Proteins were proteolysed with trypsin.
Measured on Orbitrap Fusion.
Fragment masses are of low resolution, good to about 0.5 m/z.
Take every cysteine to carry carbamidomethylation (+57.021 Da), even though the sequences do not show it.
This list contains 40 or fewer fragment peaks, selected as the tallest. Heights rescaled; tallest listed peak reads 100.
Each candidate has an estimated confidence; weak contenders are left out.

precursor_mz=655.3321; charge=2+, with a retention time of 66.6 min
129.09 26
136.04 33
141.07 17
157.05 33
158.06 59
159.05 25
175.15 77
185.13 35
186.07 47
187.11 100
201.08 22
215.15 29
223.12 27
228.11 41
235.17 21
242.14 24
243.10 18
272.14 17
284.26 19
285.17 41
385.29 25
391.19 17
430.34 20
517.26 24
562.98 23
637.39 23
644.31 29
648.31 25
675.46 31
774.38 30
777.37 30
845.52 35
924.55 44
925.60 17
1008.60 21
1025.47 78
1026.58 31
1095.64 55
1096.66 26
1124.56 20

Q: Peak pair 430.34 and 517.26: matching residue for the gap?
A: Difference 86.92, in line with serine (S) (residue mass 87.03).

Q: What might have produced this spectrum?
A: NAVTFEMSAALR [0.99]

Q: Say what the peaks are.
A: {"y1-18": 157.05, "a2": 158.06, "y1": 175.15, "b2": 186.07, "b3": 285.17, "y4": 430.34, "y5": 517.26, "y10^2": 562.98, "b6-18": 644.31, "y6": 648.31, "y7": 777.37, "y8": 924.55, "y8 M+1": 925.60, "y9": 1025.47, "y9 M+1": 1026.58, "y10": 1124.56}

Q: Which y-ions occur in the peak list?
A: y1, y4, y5, y6, y7, y8, y9 and y10.

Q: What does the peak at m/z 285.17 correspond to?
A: The ion b3 accounts for m/z 285.17: the first 3 residues (NAV), charge 1+.

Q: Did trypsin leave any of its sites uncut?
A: Count: 0.

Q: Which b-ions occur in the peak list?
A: b2 and b3.